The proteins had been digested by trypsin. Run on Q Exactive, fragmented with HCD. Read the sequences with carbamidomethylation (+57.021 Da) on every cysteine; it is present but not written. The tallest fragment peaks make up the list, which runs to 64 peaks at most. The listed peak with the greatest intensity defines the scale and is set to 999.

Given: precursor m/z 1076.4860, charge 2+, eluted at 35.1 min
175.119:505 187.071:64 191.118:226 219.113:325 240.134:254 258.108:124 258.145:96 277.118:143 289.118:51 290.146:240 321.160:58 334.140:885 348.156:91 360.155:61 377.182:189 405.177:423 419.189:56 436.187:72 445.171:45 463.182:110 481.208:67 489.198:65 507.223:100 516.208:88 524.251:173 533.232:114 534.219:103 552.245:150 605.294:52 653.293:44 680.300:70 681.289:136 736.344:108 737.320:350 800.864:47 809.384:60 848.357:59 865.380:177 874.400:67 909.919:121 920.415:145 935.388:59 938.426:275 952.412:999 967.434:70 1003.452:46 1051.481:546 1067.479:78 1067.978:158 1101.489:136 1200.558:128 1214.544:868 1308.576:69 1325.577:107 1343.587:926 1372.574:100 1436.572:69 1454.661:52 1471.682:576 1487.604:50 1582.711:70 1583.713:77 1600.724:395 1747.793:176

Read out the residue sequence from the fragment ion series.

Precursor neutral mass is 2150.957 Da (m/z 1076.4860, charge state 2+).

y ladder, read from the C-terminal end, beginning with water plus a proton (19.018):
y1 175.119: +156.101 = R
y2 290.146: +115.027 = D
y3 419.189: +129.043 = E
y4 533.232: +114.043 = N
y5 680.300: +147.068 = F
y6 737.320: +57.020 = G
y7 865.380: +128.060 = Q
y8 952.412: +87.032 = S
y9 1051.481: +99.069 = V
y10 1214.544: +163.063 = Y
y11 1343.587: +129.043 = E
y12 1471.682: +128.095 = K
y13 1600.724: +129.042 = E
y14 1747.793: +147.069 = F
Whole peptide (MH+) minus the last y ion: 404.17 = a stretch of undetermined residues

b ions: N-terminus first, starting mass one proton (1.007):
b2 219.113: +218.106 = possibly A + F (order not shown)
b3 334.140: +115.027 = D
b4 405.177: +71.037 = A
b5 552.245: +147.068 = F
b6 681.289: +129.044 = E
b7 809.384: +128.095 = K
b8 938.426: +129.042 = E
b9 1101.489: +163.063 = Y
b10 1200.558: +99.069 = V

What the steps support is [218.106]DAFEKEYVSQGFNEDR; they leave the rest open.

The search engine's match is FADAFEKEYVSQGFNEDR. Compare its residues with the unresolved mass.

Gap 218.106 -> FA (218.106)
Total: 2150.955 Da calculated, 2150.957 Da from the precursor.

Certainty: almost certain
Assigned peaks: [(175.119, "y1"), (290.146, "y2"), (419.189, "y3"), (533.232, "y4"), (680.300, "y5"), (737.320, "y6"), (865.380, "y7"), (952.412, "y8"), (1051.481, "y9"), (1214.544, "y10"), (1343.587, "y11"), (1471.682, "y12"), (736.344, "y12++"), (1600.724, "y13"), (800.864, "y13++"), (1747.793, "y14"), (874.400, "y14++"), (909.919, "y15++"), (967.434, "y16++"), (219.113, "b2"), (334.140, "b3"), (405.177, "b4"), (552.245, "b5"), (681.289, "b6"), (809.384, "b7"), (938.426, "b8"), (1101.489, "b9"), (1200.558, "b10"), (516.208, "y4-NH3"), (848.357, "y7-NH3"), (935.388, "y8-NH3"), (1325.577, "y11-H2O"), (1582.711, "y13-H2O"), (920.415, "b8-H2O"), (1454.661, "b13-H2O"), (191.118, "a2"), (377.182, "a4"), (524.251, "a5"), (653.293, "a6"), (1067.479, "p-H2O++"), (1067.978, "p-NH3++"), (187.071, "internal AD"), (240.134, "internal EK-H2O"), (258.108, "internal ADA"), (258.145, "internal EK"), (277.118, "internal FE"), (348.156, "internal AFE"), (463.182, "internal DAFE"), (1583.713, "y13-H2O M+1")]